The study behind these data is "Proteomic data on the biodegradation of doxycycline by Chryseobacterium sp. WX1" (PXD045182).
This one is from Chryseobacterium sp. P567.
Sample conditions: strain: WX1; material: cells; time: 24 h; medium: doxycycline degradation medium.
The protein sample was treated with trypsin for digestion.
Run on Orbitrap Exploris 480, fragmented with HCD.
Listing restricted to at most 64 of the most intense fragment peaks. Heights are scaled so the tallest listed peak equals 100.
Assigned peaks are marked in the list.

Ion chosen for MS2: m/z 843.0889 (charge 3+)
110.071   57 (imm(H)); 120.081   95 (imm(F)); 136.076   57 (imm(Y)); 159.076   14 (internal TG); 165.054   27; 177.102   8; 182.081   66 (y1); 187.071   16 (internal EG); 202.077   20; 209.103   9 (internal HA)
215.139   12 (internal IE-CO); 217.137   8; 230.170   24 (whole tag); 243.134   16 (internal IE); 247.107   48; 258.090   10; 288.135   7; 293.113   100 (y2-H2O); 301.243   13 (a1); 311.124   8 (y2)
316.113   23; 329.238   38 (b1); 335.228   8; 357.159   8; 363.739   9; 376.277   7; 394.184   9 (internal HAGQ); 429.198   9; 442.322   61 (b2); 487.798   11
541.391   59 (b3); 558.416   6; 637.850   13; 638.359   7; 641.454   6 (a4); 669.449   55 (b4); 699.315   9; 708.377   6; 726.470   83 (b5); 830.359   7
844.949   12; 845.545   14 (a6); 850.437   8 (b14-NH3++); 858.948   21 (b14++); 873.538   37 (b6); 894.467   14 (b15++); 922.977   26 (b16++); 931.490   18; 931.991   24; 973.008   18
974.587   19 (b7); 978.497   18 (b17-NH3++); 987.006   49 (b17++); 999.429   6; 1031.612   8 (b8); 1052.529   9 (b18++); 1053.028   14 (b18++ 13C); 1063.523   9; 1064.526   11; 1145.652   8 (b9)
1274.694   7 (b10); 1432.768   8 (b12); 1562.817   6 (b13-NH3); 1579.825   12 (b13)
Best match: [+229.1629]-VIVQGFTGNEGTFHAGQMIEY, probability 99%
Explained intensity: 75% | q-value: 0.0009 | Source protein: Succinate--CoA ligase [ADP-forming] subunit alpha (sucD, A0A1Z3W3T2) | Residues: 11-31 | Measured neutral mass: 2526.245 Da | Peptide ends: one end was not made by the enzyme